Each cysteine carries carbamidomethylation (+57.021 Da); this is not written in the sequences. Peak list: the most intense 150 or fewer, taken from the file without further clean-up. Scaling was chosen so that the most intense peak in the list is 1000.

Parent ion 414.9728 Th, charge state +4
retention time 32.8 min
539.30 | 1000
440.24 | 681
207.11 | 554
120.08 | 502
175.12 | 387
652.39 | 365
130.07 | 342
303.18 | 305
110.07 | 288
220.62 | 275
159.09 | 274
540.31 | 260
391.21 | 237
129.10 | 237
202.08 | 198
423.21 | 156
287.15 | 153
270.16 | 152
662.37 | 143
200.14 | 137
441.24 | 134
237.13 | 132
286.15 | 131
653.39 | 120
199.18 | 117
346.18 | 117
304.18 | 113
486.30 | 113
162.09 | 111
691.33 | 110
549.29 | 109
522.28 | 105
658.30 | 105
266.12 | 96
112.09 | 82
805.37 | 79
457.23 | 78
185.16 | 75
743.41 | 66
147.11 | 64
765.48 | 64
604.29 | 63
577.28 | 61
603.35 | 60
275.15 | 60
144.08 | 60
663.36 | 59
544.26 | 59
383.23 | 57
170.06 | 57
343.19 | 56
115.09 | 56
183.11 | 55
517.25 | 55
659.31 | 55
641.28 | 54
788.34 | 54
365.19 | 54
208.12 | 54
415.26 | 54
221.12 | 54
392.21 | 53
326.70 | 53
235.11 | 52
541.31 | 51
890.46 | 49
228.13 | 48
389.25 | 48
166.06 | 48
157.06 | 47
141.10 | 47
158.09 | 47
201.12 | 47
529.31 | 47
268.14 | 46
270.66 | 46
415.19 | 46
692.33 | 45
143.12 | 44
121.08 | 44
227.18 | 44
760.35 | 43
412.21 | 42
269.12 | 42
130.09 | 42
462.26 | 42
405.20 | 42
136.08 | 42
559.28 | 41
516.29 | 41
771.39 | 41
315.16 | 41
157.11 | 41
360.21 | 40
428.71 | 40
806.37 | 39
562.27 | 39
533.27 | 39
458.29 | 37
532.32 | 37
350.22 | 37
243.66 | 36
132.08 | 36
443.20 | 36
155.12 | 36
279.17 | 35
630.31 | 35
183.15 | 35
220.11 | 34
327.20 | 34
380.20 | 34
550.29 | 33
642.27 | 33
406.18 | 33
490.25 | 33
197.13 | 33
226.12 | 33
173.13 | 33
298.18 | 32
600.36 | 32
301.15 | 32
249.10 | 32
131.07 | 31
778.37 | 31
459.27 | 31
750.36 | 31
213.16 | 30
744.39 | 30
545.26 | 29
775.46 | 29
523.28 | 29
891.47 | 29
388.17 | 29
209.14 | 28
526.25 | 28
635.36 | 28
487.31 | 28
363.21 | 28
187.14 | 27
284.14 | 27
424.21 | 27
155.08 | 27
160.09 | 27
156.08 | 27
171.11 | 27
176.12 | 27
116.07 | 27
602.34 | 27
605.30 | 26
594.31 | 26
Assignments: y1 +R 175.12; y2 +Q 303.18; y3 +H 440.24; y3++ 220.62; y4 +V 539.30; y4++ 270.16; y5 +I 652.39; y5++ 326.70; y6 +L 765.48; b2 +SF 235.11; b3 +R 391.21; b4 +W 577.28; b5 +N 691.33; b6 +S 778.37; y1-H2O 157.11; y1-NH3 158.09; y2-NH3 286.15; y3-NH3 423.21; y4-NH3 522.28; y5-NH3 635.36; b4-H2O 559.28; b6-H2O 760.35; a2 207.11; a3 363.21; a4 549.29; a6 750.36; int IV-CO 185.16; int LI-CO 199.18; int NL-CO 200.14; int NS 202.08; int VH-CO 209.14; int IV 213.16; int LI 227.18; int NL 228.13; int VH 237.13; int HQ 266.12; int FR 304.18; int RW 343.19; int IVH 350.22; int RWN 457.23; int FRW 490.25; int RWNS 544.26; H immonium 110.07; R-NH3 immonium 112.09; F immonium 120.08; W immonium 159.09; F immonium 13C 121.08; W immonium 13C 160.09; y1 13C 176.12; a2 13C 208.12; y3++ 13C 221.12; y4++ 13C 270.66; y5++ 13C 327.20; b3 13C 392.21; y3-NH3 13C 424.21; y3 13C 441.24; y4-NH3 13C 523.28; y4 13C 540.31; y4 13C2 541.31; a4 13C 550.29; y5 13C 653.39; b5 13C 692.33
Likeliest peptide: SFRWNSNLIVHQR, 99%
Modifications: none
Formula: C74H113N25O19
Monoisotopic mass: 1655.8645 Da
Measured neutral mass: 1655.862 Da

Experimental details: Sample conditions: run type: standard. Fragmentation method: HCD. Material: synthetic peptides.